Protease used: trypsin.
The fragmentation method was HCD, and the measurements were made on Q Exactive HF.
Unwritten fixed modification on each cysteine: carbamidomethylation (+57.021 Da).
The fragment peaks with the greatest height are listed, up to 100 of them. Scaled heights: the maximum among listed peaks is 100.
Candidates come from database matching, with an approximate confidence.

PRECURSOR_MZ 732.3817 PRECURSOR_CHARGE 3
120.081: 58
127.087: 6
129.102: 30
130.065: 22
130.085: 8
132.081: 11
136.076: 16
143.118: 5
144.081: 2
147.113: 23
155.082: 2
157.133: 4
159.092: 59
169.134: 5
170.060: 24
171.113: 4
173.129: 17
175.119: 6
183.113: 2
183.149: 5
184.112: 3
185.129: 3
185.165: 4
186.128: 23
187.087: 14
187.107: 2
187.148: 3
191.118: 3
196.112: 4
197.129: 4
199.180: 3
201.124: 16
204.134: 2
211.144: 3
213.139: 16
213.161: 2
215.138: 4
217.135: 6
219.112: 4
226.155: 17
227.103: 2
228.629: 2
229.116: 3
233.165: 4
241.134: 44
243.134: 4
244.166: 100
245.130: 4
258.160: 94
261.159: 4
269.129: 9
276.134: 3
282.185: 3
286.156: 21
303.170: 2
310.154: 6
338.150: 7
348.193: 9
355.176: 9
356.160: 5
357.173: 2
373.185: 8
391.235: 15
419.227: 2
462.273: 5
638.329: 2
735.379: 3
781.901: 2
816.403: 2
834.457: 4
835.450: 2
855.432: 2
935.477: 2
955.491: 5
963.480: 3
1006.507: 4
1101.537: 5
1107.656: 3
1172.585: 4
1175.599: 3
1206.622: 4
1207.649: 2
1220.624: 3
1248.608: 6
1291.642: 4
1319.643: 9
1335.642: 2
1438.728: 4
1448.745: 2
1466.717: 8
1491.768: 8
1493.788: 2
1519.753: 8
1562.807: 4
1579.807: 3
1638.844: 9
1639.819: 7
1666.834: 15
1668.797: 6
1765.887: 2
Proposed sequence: WVSLFAGLDSIRDCIAFPK
Probability correct: 0.99
PTMs: only the fixed ones; Molecular formula: C102H155N25O27S; Error: -0.6 ppm; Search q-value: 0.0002; Order not fixed by the main ion series: W1-V2, G7-D9, S10-I11, R12-D13, C14-I15
Peak labels: 244.166 (y2); 258.160 (a2); 159.092 (immonium W); 120.081 (immonium F); 129.102 (y1-18); 147.113 (y1); 286.156 (b2); 226.155 (y2-18); 173.129 (int(SL-28)); 201.124 (int(SL)); 391.235 (y3); 348.193 (int(SLF)); 355.176 (b3-18); 373.185 (b3); 1491.768 (y13); 130.085 (y1-17); 217.135 (int(FP-28)); 462.273 (y4); 955.491 (y17^2); 143.118 (int(GL-28)); 233.165 (int(LF-28)); 157.133 (int(IA-28)); 1562.807 (y14); 219.112 (int(FA)); 1206.622 (y10); 245.130 (int(FP)); 261.159 (int(LF)); 171.113 (int(GL)); 1006.507 (y8); 191.118 (int(FA-28)); 229.116 (int(LD)); 735.379 (y6); 185.129 (int(IA)); 276.134 (int(FAG)); 187.107 (int(VS)); 419.227 (int(SLFA)); 781.901 (y14^2); 183.113 (int(SL-18)); 855.432 (y15^2)